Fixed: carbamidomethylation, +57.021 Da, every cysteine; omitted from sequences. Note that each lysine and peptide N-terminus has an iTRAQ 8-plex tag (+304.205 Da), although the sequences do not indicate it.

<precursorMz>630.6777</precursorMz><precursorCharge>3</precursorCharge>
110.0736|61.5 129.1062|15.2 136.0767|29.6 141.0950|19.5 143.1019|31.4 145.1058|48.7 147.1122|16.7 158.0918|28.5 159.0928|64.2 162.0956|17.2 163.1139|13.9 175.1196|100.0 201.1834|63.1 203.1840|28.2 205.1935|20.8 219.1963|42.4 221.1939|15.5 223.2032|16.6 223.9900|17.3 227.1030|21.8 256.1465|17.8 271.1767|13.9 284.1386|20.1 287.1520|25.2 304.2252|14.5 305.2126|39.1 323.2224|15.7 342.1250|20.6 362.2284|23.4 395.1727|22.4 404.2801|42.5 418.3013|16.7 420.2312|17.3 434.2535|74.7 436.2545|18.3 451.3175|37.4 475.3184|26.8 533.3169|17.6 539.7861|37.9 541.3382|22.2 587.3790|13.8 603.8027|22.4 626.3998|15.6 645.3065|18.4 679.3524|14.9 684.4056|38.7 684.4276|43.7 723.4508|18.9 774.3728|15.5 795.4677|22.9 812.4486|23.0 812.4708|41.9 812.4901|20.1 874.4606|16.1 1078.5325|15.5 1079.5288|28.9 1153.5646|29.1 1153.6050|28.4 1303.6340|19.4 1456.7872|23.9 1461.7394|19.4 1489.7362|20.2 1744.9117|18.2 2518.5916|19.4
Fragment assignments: 175.1196 (y1 +R), 684.4276 (y5), 812.4708 (y6 +Q), 1153.6050 (y9 +PED), 1456.7872 (y11 +FR), 434.2535 (b1 +E), 1078.5325 (b6), 539.7861 (b6++), 603.8027 (b7++ +Q), 1303.6340 (b8 +P), 1489.7362 (b9 +W), 158.0918 (y1-NH3), 271.1767 (y2-NH3), 1461.7394 (a9), 159.0928 (imm W), 305.2126 (intact tag)
Possible identities:
  EFRPEDQPWLLR	near certain
PTMs: only the fixed ones | Molecular formula: C80[13C]7H132N23[15N]O23 | Theoretical neutral mass: 1889.0102 Da | Intensity explained: 34% | Species: Felis catus | Observed mass: 1889.011 Da | Order not fixed by the main ion series: F2-R3, P4-D6

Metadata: Organism of origin: Felis catus. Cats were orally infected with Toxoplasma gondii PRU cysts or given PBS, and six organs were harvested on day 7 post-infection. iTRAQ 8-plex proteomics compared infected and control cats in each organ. Sample conditions: time: 7 days post-infection. Digestion enzyme: trypsin. The mass spectrometer was TripleTOF 5600.